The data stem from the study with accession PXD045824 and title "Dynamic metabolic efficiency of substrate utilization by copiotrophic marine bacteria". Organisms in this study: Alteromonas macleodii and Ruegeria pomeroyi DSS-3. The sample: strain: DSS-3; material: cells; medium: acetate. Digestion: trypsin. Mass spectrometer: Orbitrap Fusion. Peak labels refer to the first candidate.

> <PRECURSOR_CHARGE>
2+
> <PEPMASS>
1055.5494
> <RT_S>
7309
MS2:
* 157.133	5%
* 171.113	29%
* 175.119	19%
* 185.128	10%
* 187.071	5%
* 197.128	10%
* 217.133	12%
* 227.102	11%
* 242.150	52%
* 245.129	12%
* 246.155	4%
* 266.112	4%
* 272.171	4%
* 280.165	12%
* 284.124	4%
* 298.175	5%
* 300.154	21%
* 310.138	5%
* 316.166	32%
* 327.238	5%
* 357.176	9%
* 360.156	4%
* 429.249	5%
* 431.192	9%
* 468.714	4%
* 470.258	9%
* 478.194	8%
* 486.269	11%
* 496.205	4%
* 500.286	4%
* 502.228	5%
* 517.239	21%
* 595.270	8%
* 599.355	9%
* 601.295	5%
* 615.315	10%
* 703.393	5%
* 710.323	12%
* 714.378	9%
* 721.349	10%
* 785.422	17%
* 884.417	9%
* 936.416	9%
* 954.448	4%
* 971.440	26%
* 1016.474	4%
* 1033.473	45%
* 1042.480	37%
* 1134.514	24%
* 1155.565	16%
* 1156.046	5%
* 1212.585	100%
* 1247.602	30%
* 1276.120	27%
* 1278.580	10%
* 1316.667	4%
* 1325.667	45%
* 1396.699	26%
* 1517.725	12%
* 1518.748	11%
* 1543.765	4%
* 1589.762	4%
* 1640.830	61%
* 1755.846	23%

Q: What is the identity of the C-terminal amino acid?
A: Arginine (R).

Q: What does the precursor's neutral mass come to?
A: From (m/z − 1.00728) × 2 we get 2109.084 Da.

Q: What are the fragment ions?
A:
m/z 175.119: y1+ +R
m/z 246.155: y2+ +A
m/z 721.349: y7+
m/z 884.417: y8+ +Y
m/z 971.440: y9+ +S
m/z 1042.480: y10+ +A
m/z 1155.565: y11+ +I
m/z 1212.585: y12+ +G
m/z 1325.667: y13+ +I
m/z 1396.699: y14+ +A
m/z 1543.765: y15+ +F
m/z 1640.830: y16+ +P
m/z 1755.846: y17+ +D
m/z 171.113: b2+ +AV
m/z 242.150: b3+ +A
m/z 470.258: b5+ +ID
m/z 714.378: b7+ +PF
m/z 785.422: b8+ +A
m/z 157.133: int. AI-CO
m/z 185.128: int. AI
m/z 217.133: int. PF-CO
m/z 245.129: int. PF
m/z 300.154: int. AID
m/z 316.166: int. PFA
m/z 360.156: int. DPF
m/z 429.249: int. PFAI
m/z 431.192: int. DPFA
m/z 486.269: int. PFAIG
m/z 599.355: int. PFAIGI

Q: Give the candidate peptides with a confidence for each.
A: AVAIDPFAIGIASYSETGTAR (prob. 90%)

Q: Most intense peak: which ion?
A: The peak at m/z 1212.585 is the ion y12+, which here means the last 12 residues (GIASYSETGTAR), charge 1+.